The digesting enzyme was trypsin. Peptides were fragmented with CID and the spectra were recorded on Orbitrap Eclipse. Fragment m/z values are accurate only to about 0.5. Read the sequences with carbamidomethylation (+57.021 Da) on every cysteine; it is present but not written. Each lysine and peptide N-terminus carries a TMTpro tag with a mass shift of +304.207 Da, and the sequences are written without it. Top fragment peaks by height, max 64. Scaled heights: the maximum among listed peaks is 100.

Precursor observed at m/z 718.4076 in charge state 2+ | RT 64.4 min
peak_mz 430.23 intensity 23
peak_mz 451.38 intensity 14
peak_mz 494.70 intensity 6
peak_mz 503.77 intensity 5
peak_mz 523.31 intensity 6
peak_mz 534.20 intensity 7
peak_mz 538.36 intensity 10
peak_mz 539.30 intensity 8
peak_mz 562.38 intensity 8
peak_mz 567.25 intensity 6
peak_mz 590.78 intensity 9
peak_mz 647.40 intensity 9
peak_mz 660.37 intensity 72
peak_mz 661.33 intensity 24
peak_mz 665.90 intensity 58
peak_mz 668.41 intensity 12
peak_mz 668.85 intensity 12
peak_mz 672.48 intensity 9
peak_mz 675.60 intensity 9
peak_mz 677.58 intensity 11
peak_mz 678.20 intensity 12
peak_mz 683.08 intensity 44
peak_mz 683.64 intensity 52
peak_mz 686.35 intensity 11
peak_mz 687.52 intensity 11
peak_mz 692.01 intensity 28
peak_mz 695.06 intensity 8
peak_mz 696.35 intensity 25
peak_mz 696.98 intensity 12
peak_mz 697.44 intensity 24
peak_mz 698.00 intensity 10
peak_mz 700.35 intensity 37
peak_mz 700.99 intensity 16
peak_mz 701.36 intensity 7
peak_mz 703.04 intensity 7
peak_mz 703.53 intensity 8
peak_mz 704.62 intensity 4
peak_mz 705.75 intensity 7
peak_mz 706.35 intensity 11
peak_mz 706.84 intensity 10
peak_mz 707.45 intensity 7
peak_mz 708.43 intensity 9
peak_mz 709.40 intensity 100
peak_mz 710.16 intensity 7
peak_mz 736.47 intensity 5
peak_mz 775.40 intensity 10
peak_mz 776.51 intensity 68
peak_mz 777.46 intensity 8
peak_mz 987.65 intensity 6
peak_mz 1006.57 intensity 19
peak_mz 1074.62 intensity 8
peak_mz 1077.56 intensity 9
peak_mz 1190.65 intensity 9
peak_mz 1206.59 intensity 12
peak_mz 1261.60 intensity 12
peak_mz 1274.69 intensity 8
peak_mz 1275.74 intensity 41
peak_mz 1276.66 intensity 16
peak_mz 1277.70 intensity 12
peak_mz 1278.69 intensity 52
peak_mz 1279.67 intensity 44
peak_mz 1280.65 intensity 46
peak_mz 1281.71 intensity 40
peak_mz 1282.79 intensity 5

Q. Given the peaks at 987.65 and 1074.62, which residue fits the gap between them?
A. The residue mass of serine (S) is 87.03, which matches the gap of 86.97.

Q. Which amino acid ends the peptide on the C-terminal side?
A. Residue: arginine (R).

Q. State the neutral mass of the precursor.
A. That works out to 1434.801 Da: (m/z − 1.00728) × 2.

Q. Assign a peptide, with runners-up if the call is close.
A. GSLVDTEALAR (99%)

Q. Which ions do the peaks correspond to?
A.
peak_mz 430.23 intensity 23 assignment y(4)
peak_mz 451.38 intensity 14 assignment unassigned
peak_mz 494.70 intensity 6 assignment unassigned
peak_mz 503.77 intensity 5 assignment unassigned
peak_mz 523.31 intensity 6 assignment unassigned
peak_mz 534.20 intensity 7 assignment a(3)
peak_mz 538.36 intensity 10 assignment unassigned
peak_mz 539.30 intensity 8 assignment unassigned
peak_mz 562.38 intensity 8 assignment b(3)
peak_mz 567.25 intensity 6 assignment unassigned
peak_mz 590.78 intensity 9 assignment unassigned
peak_mz 647.40 intensity 9 assignment unassigned
peak_mz 660.37 intensity 72 assignment y(6)
peak_mz 661.33 intensity 24 assignment unassigned
peak_mz 665.90 intensity 58 assignment unassigned
peak_mz 668.41 intensity 12 assignment unassigned
peak_mz 668.85 intensity 12 assignment unassigned
peak_mz 672.48 intensity 9 assignment unassigned
peak_mz 675.60 intensity 9 assignment unassigned
peak_mz 677.58 intensity 11 assignment unassigned
peak_mz 678.20 intensity 12 assignment unassigned
peak_mz 683.08 intensity 44 assignment unassigned
peak_mz 683.64 intensity 52 assignment unassigned
peak_mz 686.35 intensity 11 assignment unassigned
peak_mz 687.52 intensity 11 assignment unassigned
peak_mz 692.01 intensity 28 assignment unassigned
peak_mz 695.06 intensity 8 assignment unassigned
peak_mz 696.35 intensity 25 assignment unassigned
peak_mz 696.98 intensity 12 assignment unassigned
peak_mz 697.44 intensity 24 assignment unassigned
peak_mz 698.00 intensity 10 assignment unassigned
peak_mz 700.35 intensity 37 assignment unassigned
peak_mz 700.99 intensity 16 assignment unassigned
peak_mz 701.36 intensity 7 assignment unassigned
peak_mz 703.04 intensity 7 assignment unassigned
peak_mz 703.53 intensity 8 assignment unassigned
peak_mz 704.62 intensity 4 assignment unassigned
peak_mz 705.75 intensity 7 assignment unassigned
peak_mz 706.35 intensity 11 assignment unassigned
peak_mz 706.84 intensity 10 assignment unassigned
peak_mz 707.45 intensity 7 assignment unassigned
peak_mz 708.43 intensity 9 assignment unassigned
peak_mz 709.40 intensity 100 assignment precursor-H2O++
peak_mz 710.16 intensity 7 assignment unassigned
peak_mz 736.47 intensity 5 assignment unassigned
peak_mz 775.40 intensity 10 assignment y(7)
peak_mz 776.51 intensity 68 assignment b(5)
peak_mz 777.46 intensity 8 assignment b(5) 13C
peak_mz 987.65 intensity 6 assignment y(9)
peak_mz 1006.57 intensity 19 assignment b(7)
peak_mz 1074.62 intensity 8 assignment y(10)
peak_mz 1077.56 intensity 9 assignment b(8)
peak_mz 1190.65 intensity 9 assignment b(9)
peak_mz 1206.59 intensity 12 assignment unassigned
peak_mz 1261.60 intensity 12 assignment b(10)
peak_mz 1274.69 intensity 8 assignment unassigned
peak_mz 1275.74 intensity 41 assignment unassigned
peak_mz 1276.66 intensity 16 assignment unassigned
peak_mz 1277.70 intensity 12 assignment unassigned
peak_mz 1278.69 intensity 52 assignment unassigned
peak_mz 1279.67 intensity 44 assignment unassigned
peak_mz 1280.65 intensity 46 assignment unassigned
peak_mz 1281.71 intensity 40 assignment unassigned
peak_mz 1282.79 intensity 5 assignment unassigned